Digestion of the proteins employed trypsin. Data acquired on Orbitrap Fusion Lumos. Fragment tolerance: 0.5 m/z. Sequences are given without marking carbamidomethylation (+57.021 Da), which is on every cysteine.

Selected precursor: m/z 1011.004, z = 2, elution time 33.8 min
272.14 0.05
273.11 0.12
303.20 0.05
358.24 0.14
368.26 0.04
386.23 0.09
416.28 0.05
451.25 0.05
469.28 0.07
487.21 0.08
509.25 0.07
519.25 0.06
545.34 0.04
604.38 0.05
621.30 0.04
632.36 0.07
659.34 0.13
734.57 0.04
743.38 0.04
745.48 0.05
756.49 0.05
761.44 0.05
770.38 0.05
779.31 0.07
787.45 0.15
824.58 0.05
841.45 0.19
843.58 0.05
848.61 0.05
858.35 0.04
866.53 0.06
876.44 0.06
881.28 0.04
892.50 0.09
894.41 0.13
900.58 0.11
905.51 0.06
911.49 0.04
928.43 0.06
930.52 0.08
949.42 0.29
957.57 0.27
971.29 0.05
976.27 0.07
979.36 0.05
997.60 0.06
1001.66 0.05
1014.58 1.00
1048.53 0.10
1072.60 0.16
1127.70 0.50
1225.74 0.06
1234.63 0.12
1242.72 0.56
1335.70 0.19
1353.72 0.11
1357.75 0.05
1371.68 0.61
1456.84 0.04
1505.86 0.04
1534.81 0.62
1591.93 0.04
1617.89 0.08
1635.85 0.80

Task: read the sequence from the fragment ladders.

For the precursor at m/z 1011.004 in charge state 2+, the neutral mass is 2019.993 Da.

The y series goes from the C-terminus, and its starting value is water plus a proton (19.018):
y2 303.20: +284.18 = a gap, perhaps F + H, or H + M(+15.99), or K/Q + R
y3 416.28: +113.08 = L/I
y4 545.34: +129.06 = E
y5 659.34: +114.00 = N
y6 787.45: +128.11 = K/Q
y7 900.58: +113.13 = L/I
y8 957.57: +56.99 = G
y9 1014.58: +57.01 = G
y10 1127.70: +113.12 = L/I
y11 1242.72: +115.02 = D
y12 1371.68: +128.96 = E
y13 1534.81: +163.13 = Y
y14 1635.85: +101.04 = T
Remainder from the last y ion to MH+: 385.15 = residues left unassigned

From the N-terminus, the b series, with one proton (1.007) as its origin:
b ion 273.11: +272.10 = residues left unassigned
b ion 386.23: +113.12 = L/I
b ion 487.21: +100.98 = T
b ion 779.31: +292.10 = a gap, perhaps E + Y
b ion 894.41: +115.10 = D
b ion 1234.63: +340.22 = residues left unassigned

What the steps support is [272.10 Da]LTYEDLGGL(K/Q)NEL[284.18 Da]; they leave the rest open. Read L as L or I.

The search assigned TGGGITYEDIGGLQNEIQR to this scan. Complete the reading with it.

The gap of 272.10 is TGGG, calculated 272.112.
The gap of 284.18 is QR, calculated 284.160.
Total: 2019.986 Da calculated, 2019.993 Da from the precursor.

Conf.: almost certain, 99%
Explained peaks:
303.20  y2
416.28  y3
545.34  y4
659.34  y5
787.45  y6
900.58  y7
957.57  y8
1014.58  y9
1127.70  y10
1242.72  y11
1371.68  y12
1534.81  y13
1635.85  y14
273.11  b4
386.23  b5
487.21  b6
779.31  b8
894.41  b9
1234.63  b13
770.38  y6-NH3
997.60  y9-NH3
1225.74  y11-NH3
1353.72  y12-H2O
1617.89  y14-H2O
368.26  b5-H2O
469.28  b6-H2O
632.36  b7-H2O
761.44  b8-H2O
876.44  b9-H2O
358.24  a5